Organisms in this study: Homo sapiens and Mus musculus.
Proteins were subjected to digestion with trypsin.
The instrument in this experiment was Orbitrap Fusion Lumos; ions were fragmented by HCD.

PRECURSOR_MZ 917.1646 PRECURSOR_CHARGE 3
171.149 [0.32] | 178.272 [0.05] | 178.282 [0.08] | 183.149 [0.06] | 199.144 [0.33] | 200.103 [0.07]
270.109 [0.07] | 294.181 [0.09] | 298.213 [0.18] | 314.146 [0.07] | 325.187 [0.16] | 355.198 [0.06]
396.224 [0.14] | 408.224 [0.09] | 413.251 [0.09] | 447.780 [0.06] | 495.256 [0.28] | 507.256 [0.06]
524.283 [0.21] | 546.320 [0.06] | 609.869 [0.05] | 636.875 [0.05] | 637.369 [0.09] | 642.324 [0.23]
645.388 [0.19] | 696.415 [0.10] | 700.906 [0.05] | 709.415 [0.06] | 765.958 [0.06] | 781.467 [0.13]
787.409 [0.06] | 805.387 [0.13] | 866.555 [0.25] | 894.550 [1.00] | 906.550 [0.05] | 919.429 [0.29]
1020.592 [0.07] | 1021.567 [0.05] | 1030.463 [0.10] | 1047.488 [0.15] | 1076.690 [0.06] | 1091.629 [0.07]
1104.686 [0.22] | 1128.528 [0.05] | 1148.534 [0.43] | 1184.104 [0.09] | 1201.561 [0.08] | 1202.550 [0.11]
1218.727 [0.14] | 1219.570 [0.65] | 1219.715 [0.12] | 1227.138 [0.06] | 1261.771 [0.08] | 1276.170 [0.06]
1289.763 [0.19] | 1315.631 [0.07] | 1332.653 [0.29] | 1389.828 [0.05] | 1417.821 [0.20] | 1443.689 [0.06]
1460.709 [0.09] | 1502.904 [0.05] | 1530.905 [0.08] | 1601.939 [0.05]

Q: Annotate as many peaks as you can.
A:
mz,ion
294.181,y2 +FK
408.224,y3 +N
495.256,y4 +S
642.324,y5 +F
805.387,y6 +Y
919.429,y7 +N
1047.488,y8 +Q
1148.534,y9 +T
1219.570,y10 +A
1332.653,y11 +I
1460.709,y12 +Q
1276.170,y22++
199.144,b2 +VV
298.213,b3 +V
781.467,b7
894.550,b8 +L
447.780,b8++
1104.686,b10 +PL
1218.727,b11 +N
609.869,b11++
1289.763,b12 +A
645.388,b12++
1417.821,b13 +Q
709.415,b13++
1530.905,b14 +I
765.958,b14++
1601.939,b15 +A
1030.463,y8-NH3
1201.561,y10-H2O
1202.550,y10-NH3
1315.631,y11-NH3
1443.689,y12-NH3
636.875,b12-NH3++
700.906,b13-NH3++
171.149,a2
866.555,a8
1076.690,a10
1261.771,a12
1389.828,a13
1502.904,a14
200.103,AQ internal
314.146,NAQ internal
325.187,NLP internal
396.224,PLNA internal
524.283,PLNAQ internal
637.369,PLNAQI internal

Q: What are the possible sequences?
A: VVVVNRNLPLNAQIATQNYFSNFK (prob. 99%)

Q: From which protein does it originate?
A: Pleckstrin homology domain-containing family G member 1 (PLEKHG1, Q9ULL1, Homo sapiens), residues 1248 to 1271.